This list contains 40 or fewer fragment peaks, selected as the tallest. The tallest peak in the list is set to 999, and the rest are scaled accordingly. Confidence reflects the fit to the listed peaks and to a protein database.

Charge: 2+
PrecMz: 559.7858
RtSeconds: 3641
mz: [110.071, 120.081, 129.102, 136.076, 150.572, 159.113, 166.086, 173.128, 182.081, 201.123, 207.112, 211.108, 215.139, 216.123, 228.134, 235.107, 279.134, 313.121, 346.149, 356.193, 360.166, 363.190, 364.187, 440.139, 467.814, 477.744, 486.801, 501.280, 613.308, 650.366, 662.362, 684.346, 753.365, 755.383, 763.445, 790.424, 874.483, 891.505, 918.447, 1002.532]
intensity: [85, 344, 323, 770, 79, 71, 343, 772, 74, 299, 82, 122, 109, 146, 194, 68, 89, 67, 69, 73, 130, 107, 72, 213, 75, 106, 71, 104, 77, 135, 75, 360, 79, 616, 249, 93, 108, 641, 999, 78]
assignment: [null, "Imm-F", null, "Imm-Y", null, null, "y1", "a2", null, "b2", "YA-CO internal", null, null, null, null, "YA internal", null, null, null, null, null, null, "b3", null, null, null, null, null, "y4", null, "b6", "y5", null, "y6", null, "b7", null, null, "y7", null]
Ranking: {"SLYAARQYF": "99%"}
Molecular formula: C53H75N13O14 | Error: +1.3 ppm | Cleavages seen: 7 of 8 | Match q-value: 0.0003 | Source protein: Deoxynucleoside triphosphate triphosphohydrolase SAMHD1 (SAMHD1, Q9Y3Z3) | Residues: 561-569 | Organism: Homo sapiens | Precursor neutral mass: 1117.557 Da | Residues the ladder does not order: S1-L2
Likely co-fragmented peptide: VQQLQRLSF/2 at m/z 559.82, with b2 228.134, b3 356.193, y5 650.366, y6 763.445, y7 891.505

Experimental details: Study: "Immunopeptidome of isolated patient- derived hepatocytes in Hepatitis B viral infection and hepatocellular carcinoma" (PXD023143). Species sampled: Homo sapiens. Sample details: extract: HLA-I bound peptides (immunoprecipitation). The peptides were analyzed without enzymatic digestion. Spectra were recorded on Orbitrap Fusion Lumos using HCD fragmentation.